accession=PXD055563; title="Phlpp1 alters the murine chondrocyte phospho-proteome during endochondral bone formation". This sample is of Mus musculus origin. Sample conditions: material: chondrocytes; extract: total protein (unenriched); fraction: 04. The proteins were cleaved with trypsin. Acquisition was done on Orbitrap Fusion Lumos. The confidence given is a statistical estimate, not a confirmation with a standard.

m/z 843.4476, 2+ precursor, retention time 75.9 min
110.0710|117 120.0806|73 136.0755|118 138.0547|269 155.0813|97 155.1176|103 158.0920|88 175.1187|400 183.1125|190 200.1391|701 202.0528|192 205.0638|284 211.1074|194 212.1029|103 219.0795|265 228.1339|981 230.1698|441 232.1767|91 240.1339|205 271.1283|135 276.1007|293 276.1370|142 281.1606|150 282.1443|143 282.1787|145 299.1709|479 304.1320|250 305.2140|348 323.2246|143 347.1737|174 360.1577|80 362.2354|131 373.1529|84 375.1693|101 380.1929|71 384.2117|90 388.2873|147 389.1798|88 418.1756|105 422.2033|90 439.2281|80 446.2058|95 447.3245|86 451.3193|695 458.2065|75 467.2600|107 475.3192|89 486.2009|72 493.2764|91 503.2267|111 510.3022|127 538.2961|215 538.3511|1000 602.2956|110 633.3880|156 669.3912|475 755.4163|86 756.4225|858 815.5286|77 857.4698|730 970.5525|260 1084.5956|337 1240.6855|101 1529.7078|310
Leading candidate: NLAM[Oxidation]GVNLTSMSK[TMTpro] (99%)
Chemical formula: C64[13C]7H125N17[15N]2O23S2
Monoisotopic mass: 1684.8813 Da
Bond coverage: 11 of 12
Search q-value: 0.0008
Precursor neutral mass: 1684.881 Da
Peak assignments: 451.3193: y1 +K[TMTpro], 538.3511: y2 +S, 669.3912: y3 +M, 756.4225: y4 +S, 857.4698: y5 +T, 970.5525: y6 +L, 1084.5956: y7 +N, 1240.6855: y9 +GV, 228.1339: b2 +NL, 299.1709: b3 +A, 446.2058: b4 +M[Oxidation], 503.2267: b5 +G, 602.2956: b6 +V, 211.1074: b2-NH3, 281.1606: b3-H2O, 282.1443: b3-NH3, 439.2281: b5-CH4SO, 486.2009: b5-NH3, 538.2961: b6-CH4SO, 200.1391: a2, 205.0638: M[Oxidation]G internal, 219.0795: AM[Oxidation] internal, 276.1007: AM[Oxidation]G internal, 304.1320: M[Oxidation]GV internal, 375.1693: AM[Oxidation]GV internal, 418.1756: M[Oxidation]GVN internal, 305.2140: tag ion